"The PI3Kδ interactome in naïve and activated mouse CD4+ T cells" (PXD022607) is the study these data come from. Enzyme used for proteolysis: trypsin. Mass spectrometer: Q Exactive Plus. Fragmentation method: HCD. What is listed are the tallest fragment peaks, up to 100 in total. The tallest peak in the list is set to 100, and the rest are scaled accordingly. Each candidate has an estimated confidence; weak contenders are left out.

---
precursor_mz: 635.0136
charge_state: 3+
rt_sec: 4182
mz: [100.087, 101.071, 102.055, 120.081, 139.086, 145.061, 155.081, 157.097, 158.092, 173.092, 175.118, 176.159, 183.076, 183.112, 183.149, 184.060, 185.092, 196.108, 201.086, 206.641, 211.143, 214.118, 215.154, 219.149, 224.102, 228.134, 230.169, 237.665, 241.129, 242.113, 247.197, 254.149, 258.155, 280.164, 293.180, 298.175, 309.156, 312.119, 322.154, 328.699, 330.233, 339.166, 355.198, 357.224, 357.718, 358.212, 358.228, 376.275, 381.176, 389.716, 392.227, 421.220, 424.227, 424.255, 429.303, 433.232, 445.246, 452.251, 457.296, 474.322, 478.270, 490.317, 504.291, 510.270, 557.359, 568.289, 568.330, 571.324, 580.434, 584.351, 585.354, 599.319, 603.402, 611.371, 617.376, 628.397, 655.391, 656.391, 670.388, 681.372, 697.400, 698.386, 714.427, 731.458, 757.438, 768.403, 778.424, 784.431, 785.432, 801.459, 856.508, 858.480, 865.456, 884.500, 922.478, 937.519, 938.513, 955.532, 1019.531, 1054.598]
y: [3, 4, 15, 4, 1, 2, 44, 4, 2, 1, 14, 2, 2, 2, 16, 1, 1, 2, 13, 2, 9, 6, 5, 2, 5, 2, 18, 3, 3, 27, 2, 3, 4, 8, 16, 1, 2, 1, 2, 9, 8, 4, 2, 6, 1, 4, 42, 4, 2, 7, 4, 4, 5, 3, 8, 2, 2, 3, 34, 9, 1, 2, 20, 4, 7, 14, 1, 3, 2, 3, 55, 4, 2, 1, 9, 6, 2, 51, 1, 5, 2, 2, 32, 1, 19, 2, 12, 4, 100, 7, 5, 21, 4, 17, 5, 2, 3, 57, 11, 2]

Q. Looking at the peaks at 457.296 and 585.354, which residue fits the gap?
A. Gap 128.058: glutamine (Q), residue mass 128.059.

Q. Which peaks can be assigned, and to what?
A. 175.12 (y1 +R), 322.15 (y2 +M[Oxidation]), 421.22 (y3 +V), 568.29 (y4 +F), 681.37 (y5 +I), 778.42 (y6 +P), 389.72 (y6++), 865.46 (y7 +S), 433.23 (y7++), 922.48 (y8 +G), 1019.53 (y9 +P), 510.27 (y9++), 358.23 (b1 +[TMT6plex]-Q), 457.30 (b2 +V), 585.35 (b3 +Q), 656.39 (b4 +A), 785.43 (b5 +E), 884.50 (b6 +V), 158.09 (y1-NH3), 258.16 (y2-CH4SO), 357.22 (y3-CH4SO), 504.29 (y4-CH4SO), 617.38 (y5-CH4SO), 714.43 (y6-CH4SO), 357.72 (y6-CH4SO++), 801.46 (y7-CH4SO), 424.23 (y7-H2O++), 858.48 (y8-CH4SO), 955.53 (y9-CH4SO), 478.27 (y9-CH4SO++), 1054.60 (y10-CH4SO), 568.33 (b3-NH3), 768.40 (b5-NH3), 330.23 (a1), 429.30 (a2), 557.36 (a3), 628.40 (a4), 757.44 (a5), 856.51 (a6), 145.06 (int GS), 155.08 (int PG), 157.10 (int SP-CO), 173.09 (int AE-CO), 183.08 (int AE-H2O), 183.15 (int PI-CO), 185.09 (int SP), 201.09 (int AE), 211.14 (int PI), 224.10 (int PGS-H2O), 228.13 (int VQ), 242.11 (int PGS), 254.15 (int VPG), 280.16 (int SPI-H2O), 298.18 (int SPI), 339.17 (int PGSP), 355.20 (int GSPI), 358.21 (int PIF), 445.25 (int SPIF), 452.25 (int PGSPI), 599.32 (int PGSPIF), 101.07 (immonium Q), 102.06 (immonium E), 120.08 (immonium F), 230.17 (tag ion)

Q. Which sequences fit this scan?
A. {"[TMT6plex]-QVQAEVPGSPIFVM[Oxidation]R": 0.99}

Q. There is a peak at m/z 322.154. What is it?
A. Peak at m/z 322.154, assigned y2: the last 2 residues (MR), charge 1+.

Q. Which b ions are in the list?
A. b1, b2, b3, b4, b5 and b6.

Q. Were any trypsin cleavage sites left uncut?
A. Zero.

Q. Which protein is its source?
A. Acetyl-CoA carboxylase 1 (Acaca, Q5SWU9), residues 335 to 349.